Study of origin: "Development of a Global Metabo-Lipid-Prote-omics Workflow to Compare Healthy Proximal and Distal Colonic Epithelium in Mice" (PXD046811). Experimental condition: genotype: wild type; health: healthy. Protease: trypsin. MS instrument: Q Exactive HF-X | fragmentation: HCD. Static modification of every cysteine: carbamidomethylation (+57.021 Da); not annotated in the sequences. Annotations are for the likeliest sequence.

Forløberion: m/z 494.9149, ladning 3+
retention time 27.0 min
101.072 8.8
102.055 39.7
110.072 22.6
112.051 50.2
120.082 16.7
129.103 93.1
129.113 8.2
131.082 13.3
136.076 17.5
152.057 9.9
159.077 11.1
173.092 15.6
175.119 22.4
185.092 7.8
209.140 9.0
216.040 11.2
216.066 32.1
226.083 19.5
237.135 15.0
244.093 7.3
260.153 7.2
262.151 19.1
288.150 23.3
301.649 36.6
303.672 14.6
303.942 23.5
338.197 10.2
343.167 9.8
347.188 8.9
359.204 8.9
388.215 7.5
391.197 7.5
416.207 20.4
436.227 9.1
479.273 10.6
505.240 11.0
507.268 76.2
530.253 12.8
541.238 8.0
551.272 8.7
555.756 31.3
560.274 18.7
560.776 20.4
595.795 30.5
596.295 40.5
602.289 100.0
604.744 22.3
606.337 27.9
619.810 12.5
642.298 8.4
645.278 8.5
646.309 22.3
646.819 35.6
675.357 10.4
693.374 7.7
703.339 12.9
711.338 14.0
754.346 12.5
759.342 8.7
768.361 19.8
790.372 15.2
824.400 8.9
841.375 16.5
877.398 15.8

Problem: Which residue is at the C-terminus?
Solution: The residue is arginine (R).

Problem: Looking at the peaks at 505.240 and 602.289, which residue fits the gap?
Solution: The spacing comes out at 97.049. That corresponds to proline (P), residue mass 97.053.

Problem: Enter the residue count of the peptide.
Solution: The peptide has 15 residues.

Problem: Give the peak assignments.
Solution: 102.055 (imm. E) | 110.072 (imm. H) | 129.113 (imm. R) | 175.119 (y1) | 209.140 (a2) | 237.135 (b2) | 301.649 (y5++) | 303.672 (b7++) | 343.167 (y6-H2O++) | 347.188 (b8++) | 416.207 (y13+++) | 436.227 (b5) | 479.273 (a6) | 505.240 (y4) | 507.268 (b6) | 602.289 (y5) | 606.337 (b7) | 675.357 (b8-H2O) | 693.374 (b8) | 703.339 (y6) | 790.372 (y7) | 877.398 (y8)

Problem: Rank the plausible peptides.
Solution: HVAAGAVSSTPSNER
Assignment confidence: almost certain